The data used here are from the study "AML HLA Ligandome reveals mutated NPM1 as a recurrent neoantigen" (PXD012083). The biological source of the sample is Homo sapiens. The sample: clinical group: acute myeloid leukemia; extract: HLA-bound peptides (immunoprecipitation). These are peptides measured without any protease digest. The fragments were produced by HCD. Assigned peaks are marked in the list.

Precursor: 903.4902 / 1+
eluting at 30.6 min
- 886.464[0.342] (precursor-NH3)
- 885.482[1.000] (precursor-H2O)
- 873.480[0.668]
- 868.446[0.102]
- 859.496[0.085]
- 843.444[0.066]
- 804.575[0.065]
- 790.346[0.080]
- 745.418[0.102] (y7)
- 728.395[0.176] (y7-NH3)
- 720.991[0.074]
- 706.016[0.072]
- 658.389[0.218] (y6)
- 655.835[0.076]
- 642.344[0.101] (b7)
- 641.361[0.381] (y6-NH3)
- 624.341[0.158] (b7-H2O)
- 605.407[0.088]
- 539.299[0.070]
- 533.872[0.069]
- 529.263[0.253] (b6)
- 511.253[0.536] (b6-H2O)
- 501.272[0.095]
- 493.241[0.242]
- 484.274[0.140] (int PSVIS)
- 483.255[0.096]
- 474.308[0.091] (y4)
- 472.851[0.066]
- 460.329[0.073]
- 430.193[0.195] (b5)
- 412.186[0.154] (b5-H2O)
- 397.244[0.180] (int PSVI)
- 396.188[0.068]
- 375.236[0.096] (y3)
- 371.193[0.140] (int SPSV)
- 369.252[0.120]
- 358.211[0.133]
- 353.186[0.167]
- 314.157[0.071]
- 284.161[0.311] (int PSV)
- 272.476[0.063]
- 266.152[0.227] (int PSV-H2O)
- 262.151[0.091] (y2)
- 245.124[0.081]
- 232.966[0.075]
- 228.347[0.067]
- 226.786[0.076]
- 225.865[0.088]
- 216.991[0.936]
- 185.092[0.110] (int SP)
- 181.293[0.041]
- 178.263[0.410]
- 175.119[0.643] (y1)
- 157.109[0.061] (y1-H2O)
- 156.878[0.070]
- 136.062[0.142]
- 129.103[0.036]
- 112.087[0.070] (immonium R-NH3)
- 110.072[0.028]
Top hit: SASPSVISR
How sure: 99%
Mods: none; Elemental formula: C37H66N12O14; Calculated mass: 902.4821 Da; Error: +0.9 ppm; Cleavages seen: 6 of 8; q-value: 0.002; Taxon: Homo sapiens; Precursor neutral mass: 902.483 Da